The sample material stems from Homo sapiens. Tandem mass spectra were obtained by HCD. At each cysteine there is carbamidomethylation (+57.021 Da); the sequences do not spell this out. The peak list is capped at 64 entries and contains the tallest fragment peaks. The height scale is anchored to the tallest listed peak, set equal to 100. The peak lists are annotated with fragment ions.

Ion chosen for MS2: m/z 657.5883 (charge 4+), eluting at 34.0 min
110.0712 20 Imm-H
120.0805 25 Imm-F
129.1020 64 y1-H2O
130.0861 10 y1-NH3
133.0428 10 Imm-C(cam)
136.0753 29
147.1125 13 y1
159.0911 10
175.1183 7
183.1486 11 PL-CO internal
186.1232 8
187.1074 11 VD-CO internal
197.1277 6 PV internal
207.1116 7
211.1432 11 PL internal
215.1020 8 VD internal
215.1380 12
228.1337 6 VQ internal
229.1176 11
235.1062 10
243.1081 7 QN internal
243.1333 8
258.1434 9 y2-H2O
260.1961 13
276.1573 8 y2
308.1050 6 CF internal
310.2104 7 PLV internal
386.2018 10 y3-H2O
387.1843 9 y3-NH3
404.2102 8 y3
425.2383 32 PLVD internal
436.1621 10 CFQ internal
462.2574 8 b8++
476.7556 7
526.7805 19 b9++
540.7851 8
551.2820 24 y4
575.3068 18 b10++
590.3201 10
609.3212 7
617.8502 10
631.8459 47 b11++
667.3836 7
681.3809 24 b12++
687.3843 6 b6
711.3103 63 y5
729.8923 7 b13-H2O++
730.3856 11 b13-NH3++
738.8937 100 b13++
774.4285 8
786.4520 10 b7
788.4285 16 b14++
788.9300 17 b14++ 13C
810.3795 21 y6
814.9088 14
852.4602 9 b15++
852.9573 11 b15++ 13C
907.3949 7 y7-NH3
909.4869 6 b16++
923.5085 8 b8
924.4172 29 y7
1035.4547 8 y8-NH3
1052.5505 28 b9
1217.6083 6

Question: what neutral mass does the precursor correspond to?
A neutral mass of 2626.324 Da follows from (m/z − 1.00728) × 4.

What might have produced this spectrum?
1. KPVNTFVHEPLVDVQNVCFQEK, 0.99

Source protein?
Ribonuclease pancreatic (RNASE1, P07998), residues 69 to 90.

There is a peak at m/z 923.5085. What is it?
m/z 923.5085 is due to b8, that is, the first 8 residues (KPVNTFVH), charge 1+.

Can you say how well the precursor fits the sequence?
The computed m/z is 657.5876; the error is therefore +1.0 ppm.